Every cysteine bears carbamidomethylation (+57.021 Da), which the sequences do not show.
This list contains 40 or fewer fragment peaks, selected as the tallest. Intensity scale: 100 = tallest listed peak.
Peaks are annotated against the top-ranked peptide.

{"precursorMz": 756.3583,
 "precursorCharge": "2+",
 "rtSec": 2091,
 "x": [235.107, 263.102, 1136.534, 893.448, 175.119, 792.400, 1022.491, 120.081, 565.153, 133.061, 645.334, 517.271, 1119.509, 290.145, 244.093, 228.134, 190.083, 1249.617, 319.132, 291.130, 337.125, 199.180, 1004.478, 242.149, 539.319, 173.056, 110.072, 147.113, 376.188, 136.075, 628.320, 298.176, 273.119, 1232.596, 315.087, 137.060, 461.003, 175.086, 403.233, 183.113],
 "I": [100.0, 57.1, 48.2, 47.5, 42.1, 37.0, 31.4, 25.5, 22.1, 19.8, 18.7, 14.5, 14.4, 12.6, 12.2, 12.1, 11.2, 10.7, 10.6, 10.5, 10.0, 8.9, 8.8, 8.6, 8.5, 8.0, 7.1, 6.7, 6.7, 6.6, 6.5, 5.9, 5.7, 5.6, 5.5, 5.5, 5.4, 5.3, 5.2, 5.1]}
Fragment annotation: a2 at 235.107, b2 at 263.102, y9 at 1136.534, y7 at 893.448, y1 at 175.119, y6 at 792.400, y8 at 1022.491, Imm-F at 120.081, y5 at 645.334, y4 at 517.271, y9-NH3 at 1119.509, y2 at 290.145, int(NE) at 244.093, int(LN) at 228.134, y10 at 1249.617, y8-H2O at 1004.478, b3 at 376.188, y2-NH3 at 273.119, y10-NH3 at 1232.596, y3 at 403.233
Shortlist:
1) DFLNETFQNIDR, probability 0.99
Molecular formula: C66H98N18O23; Calculated monoisotopic mass: 1510.7052 Da; Precursor mass error: -2.1 ppm; Order taken from the database: D1-F2

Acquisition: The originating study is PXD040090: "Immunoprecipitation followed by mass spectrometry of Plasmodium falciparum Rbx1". Taxon: Plasmodium falciparum 3D7. Sample details: treatment: Myc-Trap immunoprecipitation; extract: anti-Myc immunoprecipitate eluate. Enzyme: trypsin. Acquisition details: instrument Q Exactive HF, fragmentation HCD.